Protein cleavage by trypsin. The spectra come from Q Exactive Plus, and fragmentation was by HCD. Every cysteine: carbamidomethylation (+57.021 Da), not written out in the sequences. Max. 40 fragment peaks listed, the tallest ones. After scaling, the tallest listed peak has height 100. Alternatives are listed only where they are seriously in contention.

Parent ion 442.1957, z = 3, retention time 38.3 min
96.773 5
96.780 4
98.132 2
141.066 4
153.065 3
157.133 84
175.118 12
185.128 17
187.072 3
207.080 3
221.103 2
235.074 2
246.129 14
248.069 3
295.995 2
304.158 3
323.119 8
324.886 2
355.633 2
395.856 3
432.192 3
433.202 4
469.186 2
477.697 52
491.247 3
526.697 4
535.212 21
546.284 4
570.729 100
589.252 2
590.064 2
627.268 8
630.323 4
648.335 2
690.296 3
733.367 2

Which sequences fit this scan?
ALADSCTDCRR, 99%

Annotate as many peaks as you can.
570.729 is y9^2, 157.133 is a2, 477.697 is y7^2, 535.212 is y8^2, 185.128 is b2, 246.129 is y3^2, 175.118 is y1, 627.268 is y10^2, 526.697 is y8-NH3^2, 248.069 is internal SC, 491.247 is y3, 187.072 is internal AD, 690.296 is y5-NH3, 589.252 is y4-NH3, 469.186 is y7-NH3^2

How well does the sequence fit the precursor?
The calculated value is m/z 442.1959, and the resulting error is -0.5 ppm.

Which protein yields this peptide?
Glucokinase (glk, P0A6V9, Escherichia coli), residues 222 to 232.

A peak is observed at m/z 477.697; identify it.
At m/z 477.697 the ion is y7^2, which denotes the last 7 residues (SCTDCRR), charge 2+.

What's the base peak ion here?
mz=570.729; ion=y9^2; description=the last 9 residues (ADSCTDCRR), charge 2+